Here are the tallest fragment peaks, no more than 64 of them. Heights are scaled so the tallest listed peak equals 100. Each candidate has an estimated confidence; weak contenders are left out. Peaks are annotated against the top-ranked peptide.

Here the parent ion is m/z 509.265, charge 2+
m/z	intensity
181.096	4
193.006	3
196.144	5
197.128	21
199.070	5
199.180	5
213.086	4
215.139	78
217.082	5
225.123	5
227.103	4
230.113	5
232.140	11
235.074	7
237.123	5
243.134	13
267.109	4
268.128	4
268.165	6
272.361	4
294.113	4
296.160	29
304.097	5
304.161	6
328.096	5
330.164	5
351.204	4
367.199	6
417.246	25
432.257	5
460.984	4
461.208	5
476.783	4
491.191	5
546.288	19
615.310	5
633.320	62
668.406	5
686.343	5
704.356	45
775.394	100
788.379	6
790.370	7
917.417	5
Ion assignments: {"y2+": 304.16, "y3+": 417.25, "y4+": 546.29, "y5+": 633.32, "y6+": 704.36, "y7+": 775.39, "b2+": 243.13, "y5-H2O+": 615.31, "y6-H2O+": 686.34, "b2-H2O+": 225.12, "b3-H2O+": 296.16, "b4-H2O+": 367.20, "a2+": 215.14, "int(SE-H2O)": 199.07, "int(SE)": 217.08, "int(AAS)": 230.11, "int(SEL)": 330.16}
Top candidate: EIAASELER - 99%
Chemical formula: C42H72N12O17 | Calculated monoisotopic mass: 1016.5138 Da | Intensity explained: 73% | Protein: Glycerophosphoryl diester phosphodiesterase (ugpQ, Q8KG89) | Position in protein: 150-158 | Precursor neutral mass: 1016.515 Da | Order taken from the database: E1-I2, E8-R9

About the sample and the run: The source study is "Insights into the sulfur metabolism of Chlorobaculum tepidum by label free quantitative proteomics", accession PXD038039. Sample from Chlorobaculum tepidum TLS. Conditions of this sample: material: whole cell lysate; time: 40 hours post incubation. Proteolysis: trypsin. Frag. method: HCD.